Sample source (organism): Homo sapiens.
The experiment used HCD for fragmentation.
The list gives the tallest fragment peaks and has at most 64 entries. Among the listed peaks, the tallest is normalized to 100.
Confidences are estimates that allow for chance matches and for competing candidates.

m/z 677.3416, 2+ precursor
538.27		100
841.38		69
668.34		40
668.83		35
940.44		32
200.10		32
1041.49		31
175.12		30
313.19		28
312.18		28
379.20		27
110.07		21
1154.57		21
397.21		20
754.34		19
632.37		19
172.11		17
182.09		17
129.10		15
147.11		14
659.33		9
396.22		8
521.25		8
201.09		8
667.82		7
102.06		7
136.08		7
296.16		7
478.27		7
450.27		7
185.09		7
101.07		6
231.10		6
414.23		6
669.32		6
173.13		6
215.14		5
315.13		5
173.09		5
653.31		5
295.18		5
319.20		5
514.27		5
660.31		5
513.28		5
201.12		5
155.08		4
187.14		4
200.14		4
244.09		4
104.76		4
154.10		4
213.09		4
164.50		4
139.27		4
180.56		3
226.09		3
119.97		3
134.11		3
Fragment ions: 175.12 y1; 312.18 y2; 538.27 y4; 754.34 y6; 841.38 y7; 940.44 y8; 1041.49 y9; 521.25 y9^2; 1154.57 y10; 200.10 b2; 313.19 b3; 414.23 b4; 182.09 b2-H2O; 295.18 b3-H2O; 296.16 b3-NH3; 396.22 b4-H2O; 397.21 b4-NH3; 101.07 a1; 172.11 a2; 668.34 parent-H2O^2; 668.83 parent-NH3^2; 173.13 internal-TV-CO; 185.09 internal-DP-CO; 187.14 internal-LT-CO; 201.12 internal-TV; 213.09 internal-DP; 215.14 internal-LT; 102.06 imm E; 110.07 imm H
Assignment: QALTVSTDPEHR [99%]
Bonds covered: 8 of 11; From protein: Coatomer subunit beta' (COPB2, P35606); Organism: Homo sapiens; Neutral mass: 1352.669 Da